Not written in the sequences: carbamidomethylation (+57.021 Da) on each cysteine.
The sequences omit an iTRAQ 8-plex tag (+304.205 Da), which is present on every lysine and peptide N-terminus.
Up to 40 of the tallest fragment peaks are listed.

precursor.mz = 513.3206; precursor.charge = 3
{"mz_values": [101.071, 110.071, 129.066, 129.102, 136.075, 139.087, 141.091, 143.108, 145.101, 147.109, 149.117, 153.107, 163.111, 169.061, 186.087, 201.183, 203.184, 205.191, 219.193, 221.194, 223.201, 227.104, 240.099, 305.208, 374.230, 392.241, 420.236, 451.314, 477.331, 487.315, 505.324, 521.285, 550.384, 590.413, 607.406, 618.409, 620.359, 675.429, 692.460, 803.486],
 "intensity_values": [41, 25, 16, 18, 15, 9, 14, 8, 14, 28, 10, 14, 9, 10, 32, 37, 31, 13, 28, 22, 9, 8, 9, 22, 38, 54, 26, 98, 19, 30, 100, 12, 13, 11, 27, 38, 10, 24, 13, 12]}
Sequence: SLLGQQGVK 99%
Formula: C54[13C]14H120N18[15N]2O19
Theoretical neutral mass: 1536.9449 Da
Mass error: -3.2 ppm
Cleavages seen: 8 of 8
Observed mass: 1536.940 Da
Residues whose order the peaks leave open: none
Matched peaks: 451.314 -> y1, 550.384 -> y2, 607.406 -> y3, 392.241 -> b1, 505.324 -> b2, 618.409 -> b3, 675.429 -> b4, 803.486 -> b5, 487.315 -> b2-H2O, 477.331 -> a2, 590.413 -> a3, 186.087 -> int. GQ, 101.071 -> imm. Q, 305.208 -> whole tag

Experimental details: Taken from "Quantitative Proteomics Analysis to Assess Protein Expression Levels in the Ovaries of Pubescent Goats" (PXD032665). The sample derives from Capra hircus. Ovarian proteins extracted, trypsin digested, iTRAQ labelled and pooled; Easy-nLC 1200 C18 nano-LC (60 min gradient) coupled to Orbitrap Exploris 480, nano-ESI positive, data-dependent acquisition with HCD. The sample: strain: Anhui white goat; material: ovary; itraq mix: prepubertal and pubertal ovaries. Proteolytic enzyme: trypsin.